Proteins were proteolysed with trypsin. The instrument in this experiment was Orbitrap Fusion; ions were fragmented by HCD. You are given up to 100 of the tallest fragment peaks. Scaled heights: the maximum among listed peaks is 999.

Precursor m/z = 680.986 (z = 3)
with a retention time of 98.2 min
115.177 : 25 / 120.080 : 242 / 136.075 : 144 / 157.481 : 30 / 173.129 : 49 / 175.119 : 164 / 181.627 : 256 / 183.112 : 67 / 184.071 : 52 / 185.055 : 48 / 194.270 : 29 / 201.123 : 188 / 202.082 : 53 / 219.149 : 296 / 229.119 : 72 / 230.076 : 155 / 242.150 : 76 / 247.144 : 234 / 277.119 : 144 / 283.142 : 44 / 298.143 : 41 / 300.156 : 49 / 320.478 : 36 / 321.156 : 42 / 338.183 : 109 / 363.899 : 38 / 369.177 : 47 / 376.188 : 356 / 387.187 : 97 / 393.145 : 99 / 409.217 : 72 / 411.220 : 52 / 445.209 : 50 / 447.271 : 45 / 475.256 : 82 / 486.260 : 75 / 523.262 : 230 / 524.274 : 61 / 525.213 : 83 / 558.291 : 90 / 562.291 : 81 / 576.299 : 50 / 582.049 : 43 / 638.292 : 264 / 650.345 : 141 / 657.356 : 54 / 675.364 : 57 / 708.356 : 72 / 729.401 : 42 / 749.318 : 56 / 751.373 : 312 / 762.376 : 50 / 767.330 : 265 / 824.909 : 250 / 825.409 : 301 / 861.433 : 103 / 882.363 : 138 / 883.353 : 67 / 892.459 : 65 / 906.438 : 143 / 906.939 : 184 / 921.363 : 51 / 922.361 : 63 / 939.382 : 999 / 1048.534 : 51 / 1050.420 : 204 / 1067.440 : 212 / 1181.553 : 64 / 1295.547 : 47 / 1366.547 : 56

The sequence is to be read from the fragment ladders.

The precursor, m/z 680.986 with charge state 3+, has neutral mass 2039.936 Da.

y ladder from the C-terminus, baseline water + proton = 19.018:
y1 175.119: +156.101 = R
y2 338.183: +163.064 = Y
y3 409.217: +71.034 = A
y4 523.262: +114.045 = N
y5 638.292: +115.030 = D
y6 767.330: +129.038 = E
y7 882.363: +115.033 = D
y8 939.382: +57.019 = G
y9 1067.440: +128.058 = Q
y11 1295.547: +228.107 = a gap that fits D + L/I, or E + V, or M + P (order open)
From the final y ion to the whole peptide (MH+): 745.40 = a gap, not read here

Start at 1.007 (a proton) and follow the b series from the N-terminus:
b2 247.144: +246.137 = a gap that fits F + V (order open)
b3 376.188: +129.044 = E
b4 475.256: +99.068 = V
b5 562.291: +87.035 = S
b6 675.364: +113.073 = L/I
b? 861.433: +186.069 = a gap that fits W, or A + D, or E + G (order open)

Across the two ladders, b 675.364 to the complement of y 1295.547: 71.04 = A
Across the two ladders, b 861.433 to the complement of y 1295.547: 115.03 = D
Across the two ladders, b 861.433 to the complement of y 1067.440: 113.08 = L/I

These steps get as far as [gap 246.137]EVSLADLQGDEDNAYR, leaving the gaps open. L = Leu or Ile.

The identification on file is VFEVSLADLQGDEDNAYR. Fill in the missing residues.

246.137 Da is VF, whose residues add up to 246.137.
Total: 2039.944 Da calculated, 2039.936 Da from the precursor.

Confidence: very high, 99%
Ions assigned:
120.080: immonium F
136.075: immonium Y
173.129: internal SL-CO
175.119: y1
183.112: internal SL-H2O
201.123: internal SL
202.082: internal DN-CO
219.149: a2
229.119: internal EV
230.076: internal DN
242.150: internal LQ
247.144: b2
277.119: internal FE
300.156: internal LAD
321.156: y2-NH3
338.183: y2
376.188: b3
387.187: internal SLAD
409.217: y3
475.256: b4
523.262: y4
525.213: y9-H2O++
562.291: b5
638.292: y5
657.356: b6-H2O
675.364: b6
749.318: y6-H2O
767.330: y6
861.433: b8
882.363: y7
921.363: y8-H2O
922.361: y8-NH3
939.382: y8
1050.420: y9-NH3
1067.440: y9
1295.547: y11